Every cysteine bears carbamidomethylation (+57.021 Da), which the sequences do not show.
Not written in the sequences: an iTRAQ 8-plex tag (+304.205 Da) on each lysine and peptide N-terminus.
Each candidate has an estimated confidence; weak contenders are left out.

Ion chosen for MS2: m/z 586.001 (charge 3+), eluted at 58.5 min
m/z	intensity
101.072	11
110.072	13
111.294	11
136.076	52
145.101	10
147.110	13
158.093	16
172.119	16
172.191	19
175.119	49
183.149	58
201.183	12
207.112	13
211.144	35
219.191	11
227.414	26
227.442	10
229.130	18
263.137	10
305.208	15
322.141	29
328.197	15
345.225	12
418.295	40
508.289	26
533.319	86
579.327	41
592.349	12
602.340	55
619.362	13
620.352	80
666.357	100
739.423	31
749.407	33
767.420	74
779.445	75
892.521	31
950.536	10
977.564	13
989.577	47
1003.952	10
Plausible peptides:
1) LDSFPLLSAYVAR (99%)
Mods: only the fixed ones
Elemental formula: C75[13C]7H130N19[15N]O22
Theoretical neutral mass: 1754.9874 Da
Share of listed intensity explained: 81%
Bonds covered: 11 of 12
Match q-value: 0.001
Precursor neutral mass: 1754.981 Da
Cleavage: one end was not made by the enzyme
Order not fixed by the main ion series: V11-A12
Marked peaks: 175.119 -> y1 | 345.225 -> y3 | 508.289 -> y4 | 579.327 -> y5 | 666.357 -> y6 | 779.445 -> y7 | 892.521 -> y8 | 989.577 -> y9 | 418.295 -> b1 | 533.319 -> b2 | 620.352 -> b3 | 767.420 -> b4 | 977.564 -> b6 | 158.093 -> y1-NH3 | 229.130 -> y2-NH3 | 328.197 -> y3-NH3 | 602.340 -> b3-H2O | 749.407 -> b4-H2O | 592.349 -> a3 | 183.149 -> internal PL-CO | 211.144 -> internal PL | 263.137 -> internal YV | 322.141 -> internal SAY | 136.076 -> Y immonium

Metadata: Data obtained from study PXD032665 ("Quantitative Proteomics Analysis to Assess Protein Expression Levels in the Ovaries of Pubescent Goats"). Source organism: Capra hircus. Sample conditions: strain: Anhui white goat; material: ovary; itraq mix: prepubertal and pubertal ovaries. Cleavage enzyme: trypsin. The spectra were recorded on Q Exactive HF.